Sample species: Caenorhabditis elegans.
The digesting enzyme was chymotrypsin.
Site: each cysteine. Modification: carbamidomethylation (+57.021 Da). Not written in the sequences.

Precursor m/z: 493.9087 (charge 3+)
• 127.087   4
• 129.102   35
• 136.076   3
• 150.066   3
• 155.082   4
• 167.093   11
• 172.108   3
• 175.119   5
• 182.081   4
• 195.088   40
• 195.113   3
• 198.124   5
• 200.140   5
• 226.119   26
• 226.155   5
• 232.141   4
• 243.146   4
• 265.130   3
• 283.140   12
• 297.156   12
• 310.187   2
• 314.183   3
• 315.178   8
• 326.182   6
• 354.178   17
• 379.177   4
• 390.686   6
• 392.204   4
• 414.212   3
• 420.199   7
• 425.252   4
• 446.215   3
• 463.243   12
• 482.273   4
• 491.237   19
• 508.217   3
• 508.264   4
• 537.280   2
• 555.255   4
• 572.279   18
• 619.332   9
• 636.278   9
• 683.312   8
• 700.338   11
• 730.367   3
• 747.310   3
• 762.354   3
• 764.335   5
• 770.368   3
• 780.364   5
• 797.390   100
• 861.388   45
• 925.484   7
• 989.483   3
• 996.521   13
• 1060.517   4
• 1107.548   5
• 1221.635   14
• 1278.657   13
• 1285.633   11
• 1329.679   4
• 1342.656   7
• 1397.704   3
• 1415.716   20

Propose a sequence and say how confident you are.
1. HGPQAKPQQEM[Oxidation]GR - very high

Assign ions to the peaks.
mz,ion
797.390,y7-CH4SO
861.388,y7
195.088,b2
491.237,b5
572.279,y5-CH4SO
354.178,internal-PQQ
1221.635,y11-CH4SO
1278.657,y12-CH4SO
996.521,y9-CH4SO
283.140,internal-GPQ
297.156,internal-PQA
463.243,a5
167.093,a2
700.338,y6-CH4SO
1285.633,y11
619.332,b6
636.278,y5
315.178,y3-CH4SO
420.199,b4
925.484,y8-CH4SO
1342.656,y12
764.335,y6
175.119,y1
232.141,y2
379.177,y3
425.252,internal-PQAK
392.204,a4
482.273,internal-KPQQ
1060.517,y9
508.217,y4
747.310,y6-NH3
414.212,b8-NH3++
989.483,y8

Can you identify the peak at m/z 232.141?
mz=232.141; ion=y2; description=the last 2 residues (GR), charge 1+